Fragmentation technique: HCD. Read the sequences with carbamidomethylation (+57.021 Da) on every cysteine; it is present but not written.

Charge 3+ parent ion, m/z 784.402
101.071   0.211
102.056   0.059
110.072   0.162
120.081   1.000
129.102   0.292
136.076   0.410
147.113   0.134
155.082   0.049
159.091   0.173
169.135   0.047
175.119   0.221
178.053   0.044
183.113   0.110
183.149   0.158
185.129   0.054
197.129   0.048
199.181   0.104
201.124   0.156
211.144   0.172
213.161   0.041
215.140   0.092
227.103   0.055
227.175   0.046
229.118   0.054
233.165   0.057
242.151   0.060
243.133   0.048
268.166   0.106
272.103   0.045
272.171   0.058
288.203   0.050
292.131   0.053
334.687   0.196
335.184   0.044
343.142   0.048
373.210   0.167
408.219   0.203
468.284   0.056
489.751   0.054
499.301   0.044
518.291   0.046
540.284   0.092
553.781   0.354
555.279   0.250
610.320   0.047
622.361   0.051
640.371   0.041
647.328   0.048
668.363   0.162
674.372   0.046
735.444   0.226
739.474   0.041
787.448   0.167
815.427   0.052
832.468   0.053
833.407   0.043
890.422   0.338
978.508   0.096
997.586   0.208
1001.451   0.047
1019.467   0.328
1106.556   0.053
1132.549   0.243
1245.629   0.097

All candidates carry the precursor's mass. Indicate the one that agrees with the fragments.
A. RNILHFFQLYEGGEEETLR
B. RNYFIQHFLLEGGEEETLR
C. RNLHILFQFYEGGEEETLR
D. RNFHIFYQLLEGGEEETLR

Select D (RNFHIFYQLLEGGEEETLR).

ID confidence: 90%
Fragment ions: 101.071 (Q immonium), 102.056 (E immonium), 110.072 (H immonium), 120.081 (F immonium), 136.076 (Y immonium), 175.119 (y1), 197.129 (int(TL-H2O)), 199.181 (int(LL-CO)), 215.140 (int(TL)), 227.175 (int(LL)), 242.151 (int(QL)), 243.133 (int(LE)), 288.203 (y2), 292.131 (int(YQ)), 334.687 (b5^2+), 408.219 (b6^2+), 489.751 (b7^2+), 518.291 (y4), 553.781 (b8^2+), 555.279 (b4), 610.320 (b9^2+), 640.371 (a5), 647.328 (y5), 668.363 (b5), 815.427 (b6), 833.407 (y7), 890.422 (y8), 978.508 (b7), 1001.451 (y9-H2O), 1019.467 (y9), 1106.556 (b8), 1132.549 (y10), 1245.629 (y11)